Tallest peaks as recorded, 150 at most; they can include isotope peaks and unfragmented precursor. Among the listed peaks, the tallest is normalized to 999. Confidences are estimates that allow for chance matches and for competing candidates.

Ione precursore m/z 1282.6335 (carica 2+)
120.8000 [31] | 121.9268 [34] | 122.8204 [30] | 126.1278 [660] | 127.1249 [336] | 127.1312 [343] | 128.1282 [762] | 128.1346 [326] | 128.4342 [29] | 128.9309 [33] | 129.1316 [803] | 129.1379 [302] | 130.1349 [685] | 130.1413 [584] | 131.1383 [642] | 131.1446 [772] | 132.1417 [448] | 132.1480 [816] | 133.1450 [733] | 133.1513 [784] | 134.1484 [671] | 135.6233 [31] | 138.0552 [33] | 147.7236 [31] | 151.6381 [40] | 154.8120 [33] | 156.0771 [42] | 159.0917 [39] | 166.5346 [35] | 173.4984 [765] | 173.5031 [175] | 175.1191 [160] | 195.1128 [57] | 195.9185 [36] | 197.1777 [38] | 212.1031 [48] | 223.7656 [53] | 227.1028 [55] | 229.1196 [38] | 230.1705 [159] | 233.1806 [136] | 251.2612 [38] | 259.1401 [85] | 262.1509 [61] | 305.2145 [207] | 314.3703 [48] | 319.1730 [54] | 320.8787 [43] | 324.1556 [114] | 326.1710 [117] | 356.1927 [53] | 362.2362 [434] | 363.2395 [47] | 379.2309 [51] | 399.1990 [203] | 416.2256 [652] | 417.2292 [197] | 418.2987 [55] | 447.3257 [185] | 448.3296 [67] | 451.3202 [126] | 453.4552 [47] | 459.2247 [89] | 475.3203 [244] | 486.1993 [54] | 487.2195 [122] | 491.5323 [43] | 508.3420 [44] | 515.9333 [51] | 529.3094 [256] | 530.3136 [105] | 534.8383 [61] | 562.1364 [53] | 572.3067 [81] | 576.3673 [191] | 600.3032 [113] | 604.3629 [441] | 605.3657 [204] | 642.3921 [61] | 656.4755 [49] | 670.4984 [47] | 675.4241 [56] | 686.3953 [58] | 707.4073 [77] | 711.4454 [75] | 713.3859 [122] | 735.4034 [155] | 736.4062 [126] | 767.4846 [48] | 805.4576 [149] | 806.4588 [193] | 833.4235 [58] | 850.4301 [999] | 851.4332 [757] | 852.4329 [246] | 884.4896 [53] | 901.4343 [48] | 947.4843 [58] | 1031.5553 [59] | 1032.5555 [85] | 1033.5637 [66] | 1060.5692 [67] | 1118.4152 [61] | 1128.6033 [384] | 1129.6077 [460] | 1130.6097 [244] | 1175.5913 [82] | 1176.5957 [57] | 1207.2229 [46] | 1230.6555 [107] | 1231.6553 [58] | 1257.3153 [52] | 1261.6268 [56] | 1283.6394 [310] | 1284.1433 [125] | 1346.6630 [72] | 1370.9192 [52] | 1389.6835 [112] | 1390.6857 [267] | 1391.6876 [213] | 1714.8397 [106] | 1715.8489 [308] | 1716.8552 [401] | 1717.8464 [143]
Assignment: [TMTpro]-GLEMDPIDC[Carbamidomethyl]TPPEYILPGSR
How sure: confident, 99%
Mods: a TMTpro tag on the N-terminus and carbamidomethylation on C9
Molecular formula: C106[13C]7H179N25[15N]2O36S2
Calculated monoisotopic mass: 2563.2623 Da
Error: -3.8 ppm
Share of listed intensity explained: 76%
Cleavages seen: 17 of 19
Stretches of unproven order: C9-T10, P12-E13
Annotated peaks:
126.13	reporter ion
127.12	reporter ion
127.13	reporter ion
128.13	reporter ion
128.13	reporter ion
129.13	reporter ion
129.14	reporter ion
130.13	reporter ion
130.14	reporter ion
131.14	reporter ion
131.14	reporter ion
132.14	reporter ion
132.15	reporter ion
133.15	reporter ion
133.15	reporter ion
134.15	reporter ion
175.12	y1+
195.11	internal PP
227.10	internal PE
229.12	internal ID
262.15	y2+
305.21	cleaved tag
319.17	y3+
324.16	internal PPE
326.17	internal DPI
362.24	b1+
363.24	b1+ 13C
399.20	y4-NH3+
416.23	y4+
417.23	y4+ 13C
447.33	a2+
448.33	a2+ 13C
475.32	b2+
486.20	internal PIDC[Carbamidomethyl]
487.22	internal PPEY
529.31	y5+
530.31	y5+ 13C
576.37	a3+
600.30	internal PPEYI
604.36	b3+
605.37	b3+ 13C
642.39	y6+
707.41	a4+
713.39	internal PPEYIL
735.40	b4+
736.41	b4+ 13C
805.46	y7+
850.43	b5+
851.43	b5+ 13C
852.43	b5+ 13C2
947.48	b6+
1031.56	y9+
1060.57	b7+
1128.60	y10+
1129.61	y10+ 13C
1130.61	y10+ 13C2
1175.59	b8+
1176.60	b8+ 13C
1389.68	y12+
1714.84	y15+

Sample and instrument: The specimen is from Rattus norvegicus. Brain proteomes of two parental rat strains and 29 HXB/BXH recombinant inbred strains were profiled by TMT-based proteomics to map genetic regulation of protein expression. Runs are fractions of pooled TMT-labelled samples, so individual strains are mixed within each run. Sample conditions: material: whole brain. Cleaved with trypsin. Measured on Orbitrap Fusion (HCD).